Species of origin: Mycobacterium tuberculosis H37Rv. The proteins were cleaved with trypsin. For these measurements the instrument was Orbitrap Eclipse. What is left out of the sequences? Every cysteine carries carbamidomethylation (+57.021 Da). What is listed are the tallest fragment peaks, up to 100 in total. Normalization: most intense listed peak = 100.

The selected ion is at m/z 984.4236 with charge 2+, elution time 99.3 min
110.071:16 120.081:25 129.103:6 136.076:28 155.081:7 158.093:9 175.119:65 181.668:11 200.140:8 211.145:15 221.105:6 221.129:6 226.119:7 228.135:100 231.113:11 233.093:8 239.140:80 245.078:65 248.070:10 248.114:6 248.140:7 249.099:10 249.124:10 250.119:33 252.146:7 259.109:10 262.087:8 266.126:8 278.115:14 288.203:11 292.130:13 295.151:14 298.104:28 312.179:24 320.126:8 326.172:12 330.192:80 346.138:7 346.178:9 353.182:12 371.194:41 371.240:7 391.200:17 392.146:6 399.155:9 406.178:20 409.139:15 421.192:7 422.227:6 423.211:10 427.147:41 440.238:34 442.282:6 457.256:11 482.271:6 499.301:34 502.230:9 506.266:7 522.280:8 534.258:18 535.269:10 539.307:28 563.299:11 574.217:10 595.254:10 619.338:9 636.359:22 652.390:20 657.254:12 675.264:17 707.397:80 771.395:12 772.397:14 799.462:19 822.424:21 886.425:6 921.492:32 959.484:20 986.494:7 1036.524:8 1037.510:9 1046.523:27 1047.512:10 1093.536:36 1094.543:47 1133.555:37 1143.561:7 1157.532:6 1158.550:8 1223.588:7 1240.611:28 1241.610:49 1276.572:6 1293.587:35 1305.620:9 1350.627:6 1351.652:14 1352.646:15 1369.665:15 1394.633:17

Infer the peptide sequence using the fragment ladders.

Charge 2+ and m/z 984.4236 put the neutral mass of the precursor at 1966.833 Da.

y series read C-terminus first; origin at water plus a proton (19.018):
y1 175.119: +156.101 = R
y2 312.179: +137.060 = H
y3 440.238: +128.059 = Q
y4 539.307: +99.069 = V
y5 652.390: +113.083 = L/I
y6 799.462: +147.072 = F
y7 959.484: +160.022 = C(+57.02)
y8 1046.523: +87.039 = S
y9 1133.555: +87.032 = S
y10 1293.587: +160.032 = C(+57.02)
y11 1394.633: +101.046 = T
Difference between MH+ and the last y ion: 573.21 = residues left unassigned

b ladder, starting at 1.007 for a proton, read from the N-terminus:
b(n) 298.104: +297.097 = a gap, perhaps C(+57.02) + H
b(n) 427.147: +129.043 = E
b(n) 574.217: +147.070 = F
b(n) 675.264: +101.047 = T

Partial sequence: <297.097>EFTCSSCFLVQHR. L = Leu or Ile.

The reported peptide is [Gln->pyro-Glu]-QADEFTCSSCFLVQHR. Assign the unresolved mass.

297.097 = [Gln->pyro-Glu]-QAD (calculated 297.096)
Whole peptide: calculated 1966.830 Da, measured 1966.833.

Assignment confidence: 0.99
Interpreted peaks:
mz,ion
175.119,y(1)+ +R
312.179,y(2)+ +H
440.238,y(3)+ +Q
539.307,y(4)+ +V
652.390,y(5)+ +L
799.462,y(6)+ +F
959.484,y(7)+ +C
1046.523,y(8)+ +S
1133.555,y(9)+ +S
1293.587,y(10)+ +C
1394.633,y(11)+ +T
298.104,b(3)+ +[Gln->pyro-Glu]-QAD
427.147,b(4)+ +E
574.217,b(5)+ +F
675.264,b(6)+ +T
158.093,y(1)-NH3+
295.151,y(2)-NH3+
422.227,y(3)-H2O+
423.211,y(3)-NH3+
522.280,y(4)-NH3+
1276.572,y(10)-NH3+
409.139,b(4)-H2O+
657.254,b(6)-H2O+
155.081,a(2)+
399.155,a(4)+
392.146,internal DEF
421.192,internal CFL
110.071,H immonium
120.081,F immonium